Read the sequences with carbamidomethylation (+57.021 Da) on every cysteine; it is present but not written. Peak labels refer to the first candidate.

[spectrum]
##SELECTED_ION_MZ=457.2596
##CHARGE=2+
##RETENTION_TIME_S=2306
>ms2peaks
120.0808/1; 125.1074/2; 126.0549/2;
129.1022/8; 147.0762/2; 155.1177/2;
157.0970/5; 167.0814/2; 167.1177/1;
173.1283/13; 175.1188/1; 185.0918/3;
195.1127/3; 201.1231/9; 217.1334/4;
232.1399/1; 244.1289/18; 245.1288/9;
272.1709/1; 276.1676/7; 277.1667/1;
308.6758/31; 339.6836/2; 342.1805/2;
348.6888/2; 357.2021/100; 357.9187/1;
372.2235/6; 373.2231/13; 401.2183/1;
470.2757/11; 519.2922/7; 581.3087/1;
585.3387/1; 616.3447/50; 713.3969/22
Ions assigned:
y1 +Q	147.0762
y2 +P	244.1289
y3 +K	372.2235
y4 +F	519.2922
y5 +P	616.3447
y5++	308.6758
y6 +P	713.3969
y6++	357.2021
b2 +LS	201.1231
y6-NH3++	348.6888
a2	173.1283
SP-CO internal	157.0970
SP-H2O internal	167.0814
PP-CO internal	167.1177
SP internal	185.0918
PP internal	195.1127
PF-CO internal	217.1334
PF internal	245.1288
FK internal	276.1676
PPF internal	342.1805
PFK internal	373.2231
PPFK internal	470.2757
immonium F	120.0808
What it could be:
  LSPPFKPQ (99%)
Elemental formula: C44H68N10O11 | Explained intensity: 93% | Bonds covered: 6 of 7 | Protein match: RAC-alpha serine/threonine-protein kinase (AKT1, P31749) | Position in protein: 421-428 | Species: Homo sapiens | Observed mass: 912.505 Da

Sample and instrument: Sample organism: Homo sapiens. Peptides were fragmented with HCD.